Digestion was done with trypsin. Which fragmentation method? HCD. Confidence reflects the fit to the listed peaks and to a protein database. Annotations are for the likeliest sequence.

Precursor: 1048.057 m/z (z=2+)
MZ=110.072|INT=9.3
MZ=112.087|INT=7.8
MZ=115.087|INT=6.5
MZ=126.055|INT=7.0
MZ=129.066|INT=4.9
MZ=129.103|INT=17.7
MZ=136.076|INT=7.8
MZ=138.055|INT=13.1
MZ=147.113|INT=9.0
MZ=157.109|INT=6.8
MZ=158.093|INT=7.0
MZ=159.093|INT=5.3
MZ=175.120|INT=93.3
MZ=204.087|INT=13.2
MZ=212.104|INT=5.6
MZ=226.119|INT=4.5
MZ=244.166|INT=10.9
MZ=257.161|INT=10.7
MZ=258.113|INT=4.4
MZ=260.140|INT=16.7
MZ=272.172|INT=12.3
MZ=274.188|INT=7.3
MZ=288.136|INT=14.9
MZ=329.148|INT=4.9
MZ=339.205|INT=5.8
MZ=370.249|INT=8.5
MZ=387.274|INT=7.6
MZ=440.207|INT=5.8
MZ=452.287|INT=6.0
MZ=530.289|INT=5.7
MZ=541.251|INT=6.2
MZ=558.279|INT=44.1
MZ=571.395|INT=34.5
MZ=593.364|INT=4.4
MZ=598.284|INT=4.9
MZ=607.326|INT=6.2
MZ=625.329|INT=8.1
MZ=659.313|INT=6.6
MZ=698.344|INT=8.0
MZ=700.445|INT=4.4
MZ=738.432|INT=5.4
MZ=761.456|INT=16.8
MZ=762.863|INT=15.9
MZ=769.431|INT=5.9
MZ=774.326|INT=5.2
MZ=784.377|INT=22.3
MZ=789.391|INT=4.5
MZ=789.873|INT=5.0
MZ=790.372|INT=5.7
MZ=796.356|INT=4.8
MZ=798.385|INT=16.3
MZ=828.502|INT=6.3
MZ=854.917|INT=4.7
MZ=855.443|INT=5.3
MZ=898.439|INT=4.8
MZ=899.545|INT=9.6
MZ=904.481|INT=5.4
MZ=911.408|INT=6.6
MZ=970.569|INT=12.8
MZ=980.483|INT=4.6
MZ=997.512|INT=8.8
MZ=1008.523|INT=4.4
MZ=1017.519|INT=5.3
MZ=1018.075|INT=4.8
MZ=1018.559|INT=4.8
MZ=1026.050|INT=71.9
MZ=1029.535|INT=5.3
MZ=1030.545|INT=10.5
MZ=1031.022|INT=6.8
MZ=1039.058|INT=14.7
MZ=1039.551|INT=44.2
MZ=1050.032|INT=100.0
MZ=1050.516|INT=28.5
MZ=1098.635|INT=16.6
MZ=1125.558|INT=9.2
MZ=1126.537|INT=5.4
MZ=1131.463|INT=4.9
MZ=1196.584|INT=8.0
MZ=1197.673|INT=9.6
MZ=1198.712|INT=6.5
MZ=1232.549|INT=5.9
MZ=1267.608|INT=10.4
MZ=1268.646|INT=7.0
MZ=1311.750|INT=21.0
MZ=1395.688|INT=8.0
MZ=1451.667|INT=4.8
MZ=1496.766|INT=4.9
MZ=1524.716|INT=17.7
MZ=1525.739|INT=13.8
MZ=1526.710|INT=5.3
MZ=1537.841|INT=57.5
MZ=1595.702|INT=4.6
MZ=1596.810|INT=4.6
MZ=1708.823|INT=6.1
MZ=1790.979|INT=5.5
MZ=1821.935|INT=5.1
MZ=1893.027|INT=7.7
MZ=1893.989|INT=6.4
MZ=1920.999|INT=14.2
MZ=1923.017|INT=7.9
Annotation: 175.120 -> y_1, 274.188 -> y_2, 387.274 -> y_3, 571.395 -> y_5, 700.445 -> y_6, 828.502 -> y_7, 899.545 -> y_8, 970.569 -> y_9, 1098.635 -> y_10, 1197.673 -> y_11, 1311.750 -> y_12, 1537.841 -> y_14, 769.431 -> y_14++, 904.481 -> y_17++, 997.512 -> y_18++, 288.136 -> b_2, 558.279 -> b_5, 784.377 -> b_7, 1125.558 -> b_10, 1196.584 -> b_11, 1267.608 -> b_12, 1395.688 -> b_13, 698.344 -> b_13++, 1524.716 -> b_14, 762.863 -> b_14++, 798.385 -> b_15++, 1708.823 -> b_16, 854.917 -> b_16++, 1821.935 -> b_17, 1920.999 -> b_18, 157.109 -> y_1-H2O, 158.093 -> y_1-NH3, 257.161 -> y_2-NH3, 370.249 -> y_3-NH3, 1790.979 -> y_17-NH3, 541.251 -> b_5-NH3, 789.391 -> b_15-H2O++, 789.873 -> b_15-NH3++, 260.140 -> a_2, 530.289 -> a_5, 1039.058 -> precursor-H2O++, 1039.551 -> precursor-NH3++, 329.148 -> internal AQE, 112.087 -> immonium R-NH3, 159.093 -> immonium W, 790.372 -> b_15-NH3++ 13C
Top hit: TWGGRPENVQAAQEALLVR - 99%
Explained intensity: 54%
Bonds covered: 15 of 18
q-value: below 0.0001
Neutral mass: 2094.099 Da
Order not fixed by the main ion series: G3-R5, P6-E7